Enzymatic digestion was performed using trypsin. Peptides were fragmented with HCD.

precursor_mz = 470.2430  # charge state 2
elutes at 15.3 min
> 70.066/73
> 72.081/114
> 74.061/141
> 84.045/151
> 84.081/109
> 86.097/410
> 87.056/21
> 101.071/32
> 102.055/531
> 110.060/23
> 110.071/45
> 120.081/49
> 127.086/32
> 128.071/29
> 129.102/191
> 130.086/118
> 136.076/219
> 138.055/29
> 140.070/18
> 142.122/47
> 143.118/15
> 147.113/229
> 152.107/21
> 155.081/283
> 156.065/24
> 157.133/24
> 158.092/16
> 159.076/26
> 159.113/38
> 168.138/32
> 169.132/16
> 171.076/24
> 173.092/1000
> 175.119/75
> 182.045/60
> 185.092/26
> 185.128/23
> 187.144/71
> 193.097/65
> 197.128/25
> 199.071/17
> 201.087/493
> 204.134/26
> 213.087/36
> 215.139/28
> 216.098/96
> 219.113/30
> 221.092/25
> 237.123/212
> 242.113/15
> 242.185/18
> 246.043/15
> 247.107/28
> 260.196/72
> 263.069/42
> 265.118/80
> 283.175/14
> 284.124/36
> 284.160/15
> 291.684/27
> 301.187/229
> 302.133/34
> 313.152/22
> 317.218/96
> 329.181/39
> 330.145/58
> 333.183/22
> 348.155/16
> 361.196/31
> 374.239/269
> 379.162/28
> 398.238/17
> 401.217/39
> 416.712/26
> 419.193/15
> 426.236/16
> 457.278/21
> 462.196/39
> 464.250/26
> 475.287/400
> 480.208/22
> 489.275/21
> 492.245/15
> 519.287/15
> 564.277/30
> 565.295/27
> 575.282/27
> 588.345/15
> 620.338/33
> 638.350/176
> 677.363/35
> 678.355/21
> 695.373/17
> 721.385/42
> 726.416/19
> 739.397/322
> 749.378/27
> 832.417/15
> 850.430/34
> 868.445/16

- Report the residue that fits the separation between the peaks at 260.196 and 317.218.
  The interval measures 57.022 and matches glycine (G), residue mass 57.021.

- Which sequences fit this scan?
  AETYTGGLK - 0.99

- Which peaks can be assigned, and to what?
  immonium T 74.061, immonium E-H2O 84.045, immonium K-NH3 84.081, immonium L/I 86.097, immonium E 102.055, y1-H2O 129.102, y1-NH3 130.086, immonium Y 136.076, y1 147.113, int(TG) 159.076, a2 173.092, b2 201.087, int(TGG) 216.098, int(TY-CO) 237.123, y2-H2O 242.185, int(TY-H2O) 247.107, y2 260.196, int(TY) 265.118, b3-H2O 284.124, b3 302.133, y3 317.218, int(TGGL) 329.181, y7-H2O(2+) 361.196, y4 374.239, int(YTGG) 379.162, y5-H2O 457.278, y5 475.287, y6-H2O 620.338, y6 638.350, y7-H2O 721.385, y7 739.397, y8-H2O 850.430, y8 868.445